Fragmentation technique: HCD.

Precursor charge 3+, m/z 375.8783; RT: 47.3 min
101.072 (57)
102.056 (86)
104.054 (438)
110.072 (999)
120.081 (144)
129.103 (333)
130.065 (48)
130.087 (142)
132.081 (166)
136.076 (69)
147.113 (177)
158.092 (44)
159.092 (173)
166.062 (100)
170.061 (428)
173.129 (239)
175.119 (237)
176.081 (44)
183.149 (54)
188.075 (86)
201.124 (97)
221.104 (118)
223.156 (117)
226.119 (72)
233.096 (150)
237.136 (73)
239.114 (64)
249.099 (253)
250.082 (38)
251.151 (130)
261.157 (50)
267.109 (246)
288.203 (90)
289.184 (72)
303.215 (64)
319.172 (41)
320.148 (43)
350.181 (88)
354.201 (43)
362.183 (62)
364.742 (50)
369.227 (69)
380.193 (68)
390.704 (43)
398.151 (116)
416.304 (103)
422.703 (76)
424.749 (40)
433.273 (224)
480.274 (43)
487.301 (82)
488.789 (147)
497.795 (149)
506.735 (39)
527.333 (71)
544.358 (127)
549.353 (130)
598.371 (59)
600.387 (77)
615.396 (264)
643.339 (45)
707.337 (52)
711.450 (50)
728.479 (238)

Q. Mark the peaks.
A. Imm-Q (101.07); Imm-E (102.06); Imm-M (104.05); Imm-H (110.07); y(1)-H2O (129.10); y(1)-NH3 (130.09); y(1) (147.11); internal HL-CO (223.16); a(2) (233.10); internal EH-CO (239.11); internal EH-H2O (249.10); internal HL (251.15); internal EH (267.11); y(7)+++ (289.18); y(2) (303.22); internal EHL-H2O (362.18); y(6)++ (364.74); internal EHL (380.19); b(3) (398.15); y(3) (416.30); y(7)++ (433.27); y(8)-H2O++ (488.79); y(8)++ (497.80); y(4)-NH3 (527.33); y(4) (544.36); y(5)-NH3 (598.37); y(5) (615.40); y(6)-NH3 (711.45); y(6) (728.48)

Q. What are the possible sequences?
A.
1. MEHLAQLRK (0.99)